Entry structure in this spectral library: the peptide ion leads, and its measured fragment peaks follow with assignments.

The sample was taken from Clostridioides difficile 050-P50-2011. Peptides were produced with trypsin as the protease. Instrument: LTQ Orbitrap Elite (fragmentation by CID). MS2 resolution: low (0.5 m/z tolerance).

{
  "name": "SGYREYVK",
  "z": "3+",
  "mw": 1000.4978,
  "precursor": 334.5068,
  "m_z": [117.02, 129.02, 136.04, 145.01, 147.20, 160.13, 201.16, 215.07, 232.67, 234.24, 246.17, 274.10, 276.22, 277.35, 278.84, 283.29, 286.42, 288.09, 288.97, 290.15, 291.13, 292.20, 297.09, 299.19, 300.20, 301.20, 305.12, 306.20, 307.11, 313.02, 315.15, 316.21, 317.18, 318.20, 319.28, 320.42, 322.48, 323.13, 325.44, 326.23, 328.48, 347.84, 355.71, 364.85, 369.90, 378.92, 387.33, 405.47, 409.26, 414.45, 420.28, 428.37, 429.41, 430.24, 437.37, 448.68, 449.44, 457.90, 458.72, 463.09, 475.89, 538.34, 711.47, 768.45],
  "ab": [254, 123, 162, 659, 172, 129, 120, 136, 211, 109, 206, 165, 135, 112, 128, 145, 116, 187, 187, 176, 135, 128, 213, 122, 173, 112, 152, 197, 142, 138, 147, 680, 1187, 845, 160, 113, 341, 170, 681, 287, 770, 681, 259, 413, 153, 102, 347, 125, 303, 340, 293, 159, 10000, 398, 157, 122, 159, 9316, 504, 101, 120, 134, 116, 110],
  "annotation": ["a2", "", "", "b2", "", "", "", "", "b4(2+)", "", "y2", "", "", "", "", "", "", "", "", "", "", "", "b5(2+)", "", "", "", "", "", "", "", "", "", "", "", "", "", "", "", "", "", "", "y5(2+)", "", "", "", "", "", "", "y3", "", "", "", "y6(2+)", "", "", "", "", "y7(2+)", "", "", "", "", "", ""]
}
Confidence in the match: secure

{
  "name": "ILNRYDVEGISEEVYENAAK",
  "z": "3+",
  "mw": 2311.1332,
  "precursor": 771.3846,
  "m_z": [346.11, 403.30, 514.37, 521.22, 522.24, 530.94, 532.26, 533.36, 570.49, 573.54, 578.60, 587.43, 621.97, 623.99, 627.55, 630.80, 631.54, 638.73, 646.06, 646.88, 655.46, 672.24, 678.38, 680.71, 681.43, 686.66, 695.37, 696.40, 697.36, 703.59, 710.50, 719.80, 745.58, 746.57, 751.21, 752.16, 753.07, 753.91, 755.31, 760.04, 760.94, 761.94, 777.44, 778.59, 794.45, 795.56, 796.44, 800.66, 801.53, 809.71, 810.63, 834.76, 842.04, 874.33, 875.50, 876.84, 882.15, 890.89, 891.76, 898.72, 899.62, 907.35, 923.50, 924.46, 925.56, 941.69, 946.87, 955.78, 956.56, 991.46, 1003.58, 1004.55, 1012.77, 1013.63, 1021.43, 1035.67, 1039.49, 1040.19, 1044.00, 1048.15, 1049.07, 1052.58, 1053.60, 1054.67, 1060.57, 1061.67, 1074.91, 1075.89, 1077.66, 1083.77, 1084.62, 1121.53, 1122.68, 1123.57, 1139.59, 1140.54, 1173.69, 1174.73, 1175.72, 1260.79],
  "ab": [598, 1700, 490, 351, 475, 1685, 3064, 819, 1106, 1548, 710, 3179, 809, 577, 351, 1616, 710, 381, 436, 352, 475, 613, 510, 1000, 797, 1930, 10000, 2333, 459, 650, 508, 471, 1019, 1000, 1042, 391, 1429, 406, 383, 7520, 665, 361, 372, 370, 4119, 2415, 518, 1209, 428, 4380, 891, 569, 448, 1401, 663, 496, 549, 1913, 1412, 573, 686, 382, 3376, 1572, 384, 537, 831, 2581, 579, 482, 1489, 705, 1284, 401, 435, 592, 956, 483, 596, 3052, 839, 1696, 1142, 368, 2377, 984, 770, 464, 373, 4133, 1342, 702, 886, 477, 3660, 1785, 2710, 1902, 412, 409],
  "annotation": ["", "y4", "", "", "", "b9(2+)", "y5", "y5 isotope", "y10(2+)", "", "", "b10(2+)", "b11-H2O(2+)", "", "", "b11(2+)", "", "", "", "", "y12(2+)", "", "y6-NH3", "", "", "", "y6", "y6 isotope", "", "", "", "", "", "", "", "", "", "", "", "b13(2+)", "", "", "y7-NH3", "", "y7", "y7 isotope", "", "b14-H2O(2+)", "", "b14(2+)", "", "", "", "", "", "", "", "b15(2+)", "", "", "", "", "y8", "y8 isotope", "", "", "", "b16(2+)", "", "", "b8", "b8 isotope", "b17(2+)", "", "", "", "", "", "", "b18(2+)", "", "y9", "y9 isotope", "", "b9", "b9 isotope", "", "", "", "b19(2+)", "", "", "", "", "y10", "y10 isotope", "b10", "b10 isotope", "", "b11"]
}
Confidence in the match: secure

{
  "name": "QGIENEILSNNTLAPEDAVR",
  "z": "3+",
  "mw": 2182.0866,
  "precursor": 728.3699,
  "m_z": [343.71, 376.23, 460.36, 486.38, 489.54, 561.60, 563.36, 583.36, 591.49, 598.33, 600.81, 601.46, 606.87, 607.80, 634.59, 635.45, 636.50, 637.47, 639.52, 640.45, 643.71, 644.56, 647.22, 648.57, 653.60, 654.61, 657.51, 658.39, 664.50, 669.12, 678.82, 679.46, 682.58, 683.47, 684.60, 685.44, 686.43, 687.51, 688.47, 691.67, 692.51, 693.78, 696.21, 697.22, 698.57, 700.60, 701.55, 705.06, 706.14, 708.32, 709.43, 710.63, 711.51, 712.47, 714.02, 715.03, 716.85, 717.94, 719.13, 720.19, 740.78, 741.70, 747.96, 749.66, 750.52, 757.43, 758.46, 759.41, 764.57, 766.68, 767.58, 774.95, 784.49, 785.41, 793.50, 840.28, 856.94, 870.51, 871.54, 878.60, 879.60, 880.53, 896.78, 897.56, 898.63, 901.76, 905.73, 962.18, 970.52, 971.60, 984.54, 1005.35, 1006.30, 1018.64, 1026.85, 1027.69, 1047.69, 1120.78, 1295.84, 1497.73],
  "ab": [1477, 311, 315, 338, 272, 377, 393, 404, 550, 486, 283, 401, 522, 268, 809, 617, 1005, 289, 381, 383, 529, 361, 410, 2720, 271, 574, 4924, 987, 307, 396, 427, 321, 470, 348, 317, 339, 6616, 1855, 310, 1309, 314, 377, 934, 535, 469, 973, 629, 5327, 1161, 570, 430, 1570, 2981, 976, 1588, 909, 10000, 410, 1080, 285, 1163, 284, 379, 1257, 358, 4980, 1385, 374, 334, 317, 933, 374, 621, 300, 399, 268, 277, 2035, 548, 363, 306, 647, 854, 1604, 576, 294, 435, 358, 1153, 369, 779, 610, 418, 505, 1415, 343, 406, 392, 396, 499],
  "annotation": ["y6(2+)", "", "y4", "", "", "", "", "", "", "", "", "", "", "", "", "", "", "", "", "", "", "", "", "b12-H2O(2+)", "", "", "b12(2+)", "", "", "", "", "", "", "", "", "", "y6", "y6 isotope", "", "y13-H2O(2+)", "", "", "", "", "", "y13(2+)", "", "b13-H2O(2+)", "", "", "", "", "", "", "b13(2+)", "", "", "", "", "", "", "", "", "b14(2+)", "", "y7", "y7 isotope", "", "", "", "", "", "b7", "b7 isotope", "", "", "", "y8", "y8 isotope", "y16(2+)", "", "b8-NH3", "", "b8", "b8 isotope", "", "", "", "", "", "b9", "", "", "", "", "", "", "", "", "b14"]
}
Confidence in the match: secure